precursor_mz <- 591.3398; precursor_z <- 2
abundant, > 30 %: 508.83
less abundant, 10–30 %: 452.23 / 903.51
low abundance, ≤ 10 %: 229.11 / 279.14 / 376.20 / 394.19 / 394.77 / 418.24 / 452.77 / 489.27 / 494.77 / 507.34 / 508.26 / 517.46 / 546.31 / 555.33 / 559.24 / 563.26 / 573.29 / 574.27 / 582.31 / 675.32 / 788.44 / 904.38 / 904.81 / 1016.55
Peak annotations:
- 279.14: y2 +LF
- 394.19: y3 +D
- 418.24: b1 +(+304.21)-L
- 546.31: b3 +GA
- 675.32: b4 +E
- 788.44: b5 +L
- 903.51: b6 +D
- 452.23: b6²⁺
- 1016.55: b7 +L
- 489.27: y4-H2O
- 582.31: prec-H2O²⁺
- 904.38: b6 iso1
Likeliest peptide: (+304.21)-LGAELDLF
Confidence: secure
Formula: C49[13C]7H89N9[15N]2O16
Precursor mass error: -1.2 ppm
Share of listed intensity explained: 39%
Bond coverage: 6 of 7
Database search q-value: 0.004
Protein: Threonine--tRNA ligase (thrS, A0A291Q4A5)
Taxon: Streptomyces formicae
Precursor neutral mass: 1180.665 Da
Termini: one end was not made by the enzyme

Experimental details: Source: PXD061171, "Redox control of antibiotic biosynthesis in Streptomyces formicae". The sample originates from Streptomyces formicae. Sample details: material: whole-cell biomass; medium: SFM agar; time: 5 days growth. Protease: trypsin. Acquisition: CID on Orbitrap Eclipse. Fragment masses are of low resolution, good to about 0.5 m/z.